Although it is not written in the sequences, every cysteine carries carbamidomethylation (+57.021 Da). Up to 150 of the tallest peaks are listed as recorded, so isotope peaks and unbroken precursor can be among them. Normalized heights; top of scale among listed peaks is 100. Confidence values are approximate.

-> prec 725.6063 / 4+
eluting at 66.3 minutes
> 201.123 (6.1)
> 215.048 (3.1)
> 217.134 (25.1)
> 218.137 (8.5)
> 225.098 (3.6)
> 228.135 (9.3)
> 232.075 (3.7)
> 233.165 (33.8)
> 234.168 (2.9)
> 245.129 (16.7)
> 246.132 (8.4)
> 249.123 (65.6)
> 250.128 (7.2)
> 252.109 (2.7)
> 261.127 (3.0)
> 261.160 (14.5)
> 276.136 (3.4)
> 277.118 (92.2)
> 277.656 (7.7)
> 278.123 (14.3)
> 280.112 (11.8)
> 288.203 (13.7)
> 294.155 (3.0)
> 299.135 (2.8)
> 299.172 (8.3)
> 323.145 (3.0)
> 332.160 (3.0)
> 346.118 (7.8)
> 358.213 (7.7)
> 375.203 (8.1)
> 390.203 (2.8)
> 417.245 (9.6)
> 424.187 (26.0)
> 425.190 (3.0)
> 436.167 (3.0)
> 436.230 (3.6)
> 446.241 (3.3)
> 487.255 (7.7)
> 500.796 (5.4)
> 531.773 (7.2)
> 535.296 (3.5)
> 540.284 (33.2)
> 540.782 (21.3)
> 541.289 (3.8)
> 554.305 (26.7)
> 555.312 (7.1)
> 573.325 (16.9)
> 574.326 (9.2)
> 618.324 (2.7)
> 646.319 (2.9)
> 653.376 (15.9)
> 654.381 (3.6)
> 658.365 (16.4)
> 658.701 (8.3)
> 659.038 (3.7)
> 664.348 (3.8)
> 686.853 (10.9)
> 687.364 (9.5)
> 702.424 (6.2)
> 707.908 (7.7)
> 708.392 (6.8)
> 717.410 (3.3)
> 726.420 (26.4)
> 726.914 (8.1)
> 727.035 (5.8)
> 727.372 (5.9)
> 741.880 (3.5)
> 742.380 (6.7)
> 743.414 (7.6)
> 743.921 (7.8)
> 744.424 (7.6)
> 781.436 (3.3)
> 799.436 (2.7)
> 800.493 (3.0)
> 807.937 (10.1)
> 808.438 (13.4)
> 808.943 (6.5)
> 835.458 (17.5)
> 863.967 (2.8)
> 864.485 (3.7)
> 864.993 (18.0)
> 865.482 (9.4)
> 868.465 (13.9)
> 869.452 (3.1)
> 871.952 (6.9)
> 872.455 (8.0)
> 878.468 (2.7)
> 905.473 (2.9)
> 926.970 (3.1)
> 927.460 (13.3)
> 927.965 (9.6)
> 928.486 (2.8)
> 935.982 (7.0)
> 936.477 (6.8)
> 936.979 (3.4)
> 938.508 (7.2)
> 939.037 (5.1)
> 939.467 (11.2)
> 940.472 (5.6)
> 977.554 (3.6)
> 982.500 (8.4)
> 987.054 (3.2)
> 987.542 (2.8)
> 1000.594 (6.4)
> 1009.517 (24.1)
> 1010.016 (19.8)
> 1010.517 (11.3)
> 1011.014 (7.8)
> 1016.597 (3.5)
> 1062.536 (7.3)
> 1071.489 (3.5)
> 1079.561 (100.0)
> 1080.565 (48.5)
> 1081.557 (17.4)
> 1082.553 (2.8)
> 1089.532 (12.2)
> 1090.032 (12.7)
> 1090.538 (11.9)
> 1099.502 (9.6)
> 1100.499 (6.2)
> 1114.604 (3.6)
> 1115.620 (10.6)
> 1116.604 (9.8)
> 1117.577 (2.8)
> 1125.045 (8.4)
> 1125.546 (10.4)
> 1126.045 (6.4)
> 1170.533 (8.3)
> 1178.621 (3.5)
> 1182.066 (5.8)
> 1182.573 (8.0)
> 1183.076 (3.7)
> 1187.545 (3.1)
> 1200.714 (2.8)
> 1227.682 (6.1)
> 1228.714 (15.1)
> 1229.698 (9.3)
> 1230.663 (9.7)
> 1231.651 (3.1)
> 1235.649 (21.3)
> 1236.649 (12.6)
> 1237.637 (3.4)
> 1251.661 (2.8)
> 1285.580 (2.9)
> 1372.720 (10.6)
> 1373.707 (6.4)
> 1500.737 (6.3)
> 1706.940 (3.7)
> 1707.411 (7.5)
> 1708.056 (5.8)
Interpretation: FEFLNACFQELQHGVPNSQVHELR
P(correct): 0.99
Elemental formula: C129H191N37O38S; Calculated monoisotopic mass: 2898.3871 Da; Mass error: +3.1 ppm; Protein's organism: Drosophila melanogaster; Residues the ladder does not order: F1-E2, E10-Q12, L23-R24
Fragment matches: {"228.135": "int(LN)", "232.075": "int(AC)", "233.165": "int(FL-CO)", "234.168": "int(FL-CO) 13C", "249.123": "a2+", "250.128": "a2+ 13C", "261.160": "int(FL)", "276.136": "int(FQ)", "277.118": "b2+", "277.656": "y4++", "278.123": "b2+ 13C", "288.203": "y2+", "294.155": "int(HGV)", "299.135": "int(PNS)", "299.172": "int(LNA)", "323.145": "int(QHG)", "346.118": "int(NAC)", "375.203": "int(FLN)", "390.203": "int(EFL)", "417.245": "y3+", "424.187": "b3+", "425.190": "b3+ 13C", "436.167": "int(CFQ)", "436.230": "int(LQHG)", "446.241": "int(FLNA)", "531.773": "y9-NH3++", "540.284": "y9++", "540.782": "y9++ 13C", "541.289": "y9++ 13C2", "554.305": "y4+", "555.312": "y4+ 13C", "618.324": "y11++", "653.376": "y5+", "654.381": "y5+ 13C", "686.853": "y12++", "741.880": "y13-H2O++", "742.380": "y13-NH3++", "781.436": "y6+", "868.465": "y7+", "871.952": "y15++", "872.455": "y15++ 13C", "926.970": "y16-H2O++", "927.460": "y16-NH3++", "927.965": "y16-NH3++ 13C", "935.982": "y16++", "936.477": "y16++ 13C", "936.979": "y16++ 13C2", "982.500": "y8+", "1009.517": "y17++", "1010.016": "y17++ 13C", "1010.517": "y17++ 13C2", "1011.014": "y17++ 13C3", "1062.536": "y9-NH3+", "1079.561": "y9+", "1080.565": "y9+ 13C", "1089.532": "y18++", "1090.032": "y18++ 13C", "1090.538": "y18++ 13C2", "1125.045": "y19++", "1125.546": "y19++ 13C", "1126.045": "y19++ 13C2", "1178.621": "y10+", "1182.066": "y20++", "1182.573": "y20++ 13C", "1183.076": "y20++ 13C2", "1235.649": "y11+", "1236.649": "y11+ 13C", "1372.720": "y12+"}

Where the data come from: The sample material stems from Drosophila melanogaster. Enzymatic digestion was performed using trypsin. The fragmentation method was HCD, and the measurements were made on Q Exactive HF.